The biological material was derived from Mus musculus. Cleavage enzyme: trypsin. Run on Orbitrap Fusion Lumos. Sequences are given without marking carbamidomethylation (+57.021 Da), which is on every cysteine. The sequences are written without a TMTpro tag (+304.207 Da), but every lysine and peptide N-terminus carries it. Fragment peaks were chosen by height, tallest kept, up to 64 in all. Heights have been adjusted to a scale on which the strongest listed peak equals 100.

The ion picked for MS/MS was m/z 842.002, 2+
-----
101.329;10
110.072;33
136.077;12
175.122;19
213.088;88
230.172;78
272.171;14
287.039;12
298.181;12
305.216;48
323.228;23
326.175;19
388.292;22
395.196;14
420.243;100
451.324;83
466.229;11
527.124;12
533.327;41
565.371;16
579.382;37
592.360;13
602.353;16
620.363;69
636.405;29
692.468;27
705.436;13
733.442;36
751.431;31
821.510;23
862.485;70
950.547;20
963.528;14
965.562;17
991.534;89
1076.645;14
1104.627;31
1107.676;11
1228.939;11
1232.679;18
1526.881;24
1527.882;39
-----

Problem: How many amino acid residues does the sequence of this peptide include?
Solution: It contains 9 residues.

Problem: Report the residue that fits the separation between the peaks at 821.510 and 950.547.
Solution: Delta = 129.037; match: glutamate (E) (residue mass 129.043).

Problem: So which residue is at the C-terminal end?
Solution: K, that is, lysine.

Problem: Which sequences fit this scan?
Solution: DLSLEEIQK
ID confidence: very strong

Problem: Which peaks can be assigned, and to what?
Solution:
- 451.32: y1
- 579.38: y2
- 692.47: y3
- 821.51: y4
- 950.55: y5
- 420.24: b1
- 533.33: b2
- 620.36: b3
- 733.44: b4
- 862.49: b5
- 991.53: b6
- 1104.63: b7
- 1232.68: b8
- 602.35: b3-H2O
- 592.36: a3
- 305.22: intact tag

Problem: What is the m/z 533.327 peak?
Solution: The ion at m/z 533.327 is b2, corresponding to the first 2 residues (DL), charge 1+.

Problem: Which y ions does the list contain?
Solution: y1, y2, y3, y4 and y5.